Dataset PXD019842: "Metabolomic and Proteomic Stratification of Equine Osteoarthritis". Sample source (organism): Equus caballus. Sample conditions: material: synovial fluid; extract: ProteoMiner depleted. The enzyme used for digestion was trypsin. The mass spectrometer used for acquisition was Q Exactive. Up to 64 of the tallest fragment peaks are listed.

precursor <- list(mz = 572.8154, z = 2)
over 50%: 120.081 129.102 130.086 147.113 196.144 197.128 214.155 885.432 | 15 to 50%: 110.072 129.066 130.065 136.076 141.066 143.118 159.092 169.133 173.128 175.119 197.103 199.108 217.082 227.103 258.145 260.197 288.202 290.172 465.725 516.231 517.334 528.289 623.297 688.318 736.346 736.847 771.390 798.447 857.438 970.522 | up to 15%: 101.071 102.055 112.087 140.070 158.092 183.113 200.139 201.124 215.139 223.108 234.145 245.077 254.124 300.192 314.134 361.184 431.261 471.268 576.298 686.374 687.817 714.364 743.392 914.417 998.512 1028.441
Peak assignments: 129.10 y1-H2O, 147.11 y1, 885.43 b8, 130.09 y1-NH3, 771.39 b7, 260.20 y2, 970.52 a9, 258.15 int. VTG, 857.44 a8, 528.29 b5, 159.09 imm. W, 254.12 b2-NH3, 686.37 a6, 714.36 b6, 112.09 imm. R-NH3, 743.39 a7, 998.51 b9, 471.27 b4, 431.26 y4
Ranked matches:
  (+57.02)-GRVTGWGNLK (confidence 0.45)
Precursor neutral mass: 1143.616 Da